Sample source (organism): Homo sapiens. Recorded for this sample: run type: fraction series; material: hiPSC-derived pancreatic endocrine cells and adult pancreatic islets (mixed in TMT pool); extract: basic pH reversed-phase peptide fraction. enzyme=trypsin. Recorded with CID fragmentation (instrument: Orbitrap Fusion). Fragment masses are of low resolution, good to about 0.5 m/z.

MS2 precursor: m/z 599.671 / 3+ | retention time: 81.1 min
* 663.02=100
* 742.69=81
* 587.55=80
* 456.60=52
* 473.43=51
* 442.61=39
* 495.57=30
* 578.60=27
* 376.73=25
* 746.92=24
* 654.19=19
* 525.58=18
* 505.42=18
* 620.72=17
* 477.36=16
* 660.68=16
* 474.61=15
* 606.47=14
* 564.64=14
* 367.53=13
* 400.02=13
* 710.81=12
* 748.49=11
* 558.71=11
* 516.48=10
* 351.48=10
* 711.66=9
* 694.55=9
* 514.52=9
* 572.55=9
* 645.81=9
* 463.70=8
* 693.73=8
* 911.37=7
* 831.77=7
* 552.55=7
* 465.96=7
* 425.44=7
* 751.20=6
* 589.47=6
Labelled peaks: 473.43 y2 | 425.44 y5²⁺ | 663.02 b9²⁺ | 831.77 y5-H2O | 465.96 b6-H2O²⁺ | 654.19 b9-H2O²⁺ | 516.48 b7-H2O²⁺ or y7-H2O²⁺ | 525.58 y7²⁺ or b7²⁺ | 620.72 y3 or b3 | 748.49 y4 or b4 | 474.61 y2 M+1
Peptide call: (tmt)-NYIQSLTQM(ox)PK(tmt)
Estimated confidence: 99%
Elemental formula: C74[13C]8H135N17[15N]2O23S
Share of listed intensity explained: 31%
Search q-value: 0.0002
Protein match: Mitogen-activated protein kinase 14 (MAPK14, Q16539)
Location: 257-267
Stretches of unproven order: N1-L6, T7-M9, P10-K11